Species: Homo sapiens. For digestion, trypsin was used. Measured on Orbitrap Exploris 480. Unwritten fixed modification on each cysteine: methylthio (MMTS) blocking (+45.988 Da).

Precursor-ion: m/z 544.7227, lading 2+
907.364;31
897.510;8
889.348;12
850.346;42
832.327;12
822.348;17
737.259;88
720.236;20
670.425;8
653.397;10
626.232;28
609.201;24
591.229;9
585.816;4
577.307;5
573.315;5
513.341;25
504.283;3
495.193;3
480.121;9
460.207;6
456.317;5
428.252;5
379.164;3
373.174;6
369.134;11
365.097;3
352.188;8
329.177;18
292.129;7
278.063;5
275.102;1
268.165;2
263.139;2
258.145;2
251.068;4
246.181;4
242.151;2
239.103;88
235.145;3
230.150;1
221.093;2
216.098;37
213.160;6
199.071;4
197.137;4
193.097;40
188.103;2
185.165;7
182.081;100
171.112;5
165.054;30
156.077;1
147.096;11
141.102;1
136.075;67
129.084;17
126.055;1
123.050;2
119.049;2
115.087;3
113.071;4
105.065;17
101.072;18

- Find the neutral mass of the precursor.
  It comes to 1087.431 Da, via (m/z − 1.00728) × 2.

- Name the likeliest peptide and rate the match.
  KEDSCQLGY
Confidence in the match: confident
Also possible: none close

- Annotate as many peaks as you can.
  y1 +Y (182.08) | y2 +G (239.10) | y3 +L (352.19) | b2 +KE (258.15) | b3 +D (373.17) | b4 +S (460.21) | b5 +C (609.20) | b6 +Q (737.26) | b6++ (369.13) | b7 +L (850.35) | b8 +G (907.36) | y2-H2O (221.09) | b6-NH3 (720.24) | b7-H2O (832.33) | b8-H2O (889.35) | a2 (230.15) | a7 (822.35) | internal LG (171.11) | internal QL (242.15) | internal CQ (278.06) | internal SCQ (365.10) | internal DSCQ (480.12) | immonium Q (101.07) | immonium Y (136.08)

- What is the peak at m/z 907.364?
  You are looking at b8 at m/z 907.364, which corresponds to the first 8 residues (KEDSCQLG), charge 1+.

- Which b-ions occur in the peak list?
  b2, b3, b4, b5, b6, b7 and b8.

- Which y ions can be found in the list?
  y1, y2 and y3.